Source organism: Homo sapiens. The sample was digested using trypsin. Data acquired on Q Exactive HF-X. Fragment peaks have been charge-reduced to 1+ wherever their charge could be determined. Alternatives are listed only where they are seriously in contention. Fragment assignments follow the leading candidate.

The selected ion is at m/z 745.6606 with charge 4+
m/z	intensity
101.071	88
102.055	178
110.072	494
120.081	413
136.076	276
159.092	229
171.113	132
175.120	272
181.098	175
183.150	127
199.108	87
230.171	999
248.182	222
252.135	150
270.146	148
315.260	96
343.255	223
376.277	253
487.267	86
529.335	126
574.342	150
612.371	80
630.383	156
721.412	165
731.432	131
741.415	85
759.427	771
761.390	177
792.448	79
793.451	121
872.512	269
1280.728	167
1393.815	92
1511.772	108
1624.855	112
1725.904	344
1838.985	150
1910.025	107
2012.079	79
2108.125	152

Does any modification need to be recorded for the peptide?
Yes, it carries a TMT 6/10/11-plex tag on the N-terminus and a TMT 6/10/11-plex tag on K12.

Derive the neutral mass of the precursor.
The m/z less the proton mass (1.00728), all multiplied by 4, is 2978.613 Da.

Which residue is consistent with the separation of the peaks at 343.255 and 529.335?
The two peaks differ by 186.080; this matches tryptophan (W), residue mass 186.079.

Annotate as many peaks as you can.
y1: 175.120
y7: 761.390
y11: 1511.772
y12: 1624.855
y13: 1725.904
y14: 1838.985
y15: 1910.025
y17: 2108.125
b1: 343.255
b2: 529.335
b3: 630.383
b4: 759.427
b5: 872.512
b3-H2O: 612.371
a1: 315.260
a4: 731.432
int PT-CO: 171.113
int PT-H2O: 181.098
int PT: 199.108
int PTA-H2O: 252.135
int PTA: 270.146
imm. E: 102.055
imm. Y: 136.076
imm. W: 159.092
intact tag: 230.171

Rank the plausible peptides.
- (+229.16)-LWTEIPTAITIK(+229.16)DYDSNLNASR, 98%

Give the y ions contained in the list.
y1, y7, y11, y12, y13, y14, y15 and y17.

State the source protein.
Inositol 1,4,5-trisphosphate-gated calcium channel ITPR3 (ITPR3, Q14573), residues 802 to 823.

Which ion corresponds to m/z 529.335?
For m/z 529.335, the assignment is b2: the first 2 residues (LW), charge 1+.